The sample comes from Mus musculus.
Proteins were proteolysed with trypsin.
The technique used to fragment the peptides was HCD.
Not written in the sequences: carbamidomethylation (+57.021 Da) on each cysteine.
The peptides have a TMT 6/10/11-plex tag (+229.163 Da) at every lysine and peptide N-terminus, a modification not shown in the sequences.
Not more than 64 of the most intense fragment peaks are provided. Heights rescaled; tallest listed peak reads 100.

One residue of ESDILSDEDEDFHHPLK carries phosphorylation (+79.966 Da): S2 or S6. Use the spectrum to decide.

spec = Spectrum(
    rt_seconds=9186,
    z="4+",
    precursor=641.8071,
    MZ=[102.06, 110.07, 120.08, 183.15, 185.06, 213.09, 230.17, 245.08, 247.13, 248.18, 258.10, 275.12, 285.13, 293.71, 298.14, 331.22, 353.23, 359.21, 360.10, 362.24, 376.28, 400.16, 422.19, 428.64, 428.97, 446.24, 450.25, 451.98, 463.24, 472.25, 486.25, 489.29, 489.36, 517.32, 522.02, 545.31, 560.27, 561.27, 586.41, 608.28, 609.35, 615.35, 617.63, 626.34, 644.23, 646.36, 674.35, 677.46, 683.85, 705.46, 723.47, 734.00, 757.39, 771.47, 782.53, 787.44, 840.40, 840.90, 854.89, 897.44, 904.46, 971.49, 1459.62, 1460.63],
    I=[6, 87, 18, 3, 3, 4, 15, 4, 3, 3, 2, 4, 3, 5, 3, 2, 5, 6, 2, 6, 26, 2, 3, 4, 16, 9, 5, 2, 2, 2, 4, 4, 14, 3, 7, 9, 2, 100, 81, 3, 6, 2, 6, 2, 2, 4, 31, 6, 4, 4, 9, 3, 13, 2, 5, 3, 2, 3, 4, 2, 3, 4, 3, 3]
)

The modification is placed on S6, which gives ESDILS(+79.97)DEDEDFHHPLK. When tested against b2 at 446.24, b3 at 561.27 and b4 at 674.35, the placement at S6 holds and the placement at S2 does not.

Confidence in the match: secure
Peak identities: 102.06 (imm(E)), 110.07 (imm(H)), 120.08 (imm(F)), 230.17 (whole tag), 245.08 (internal-DE), 247.13 (internal-HH-CO), 275.12 (internal-HH), 285.13 (internal-FH), 293.71 (y3++), 331.22 (a1), 359.21 (b1), 360.10 (internal-DED), 362.24 (y4++), 376.28 (y1), 400.16 (internal-DFH), 422.19 (internal-FHH), 446.24 (b2), 489.36 (y2), 561.27 (b3), 586.41 (y3), 626.34 (y8++), 646.36 (a4), 674.35 (b4), 683.85 (y9++), 705.46 (y4-H2O), 723.47 (y4), 787.44 (b5), 840.40 (y12-H3PO4++), 840.90 (y12-H3PO4++ M+1), 971.49 (b7-H3PO4), 1459.62 (b11-H3PO4), 1460.63 (b11-H3PO4 M+1)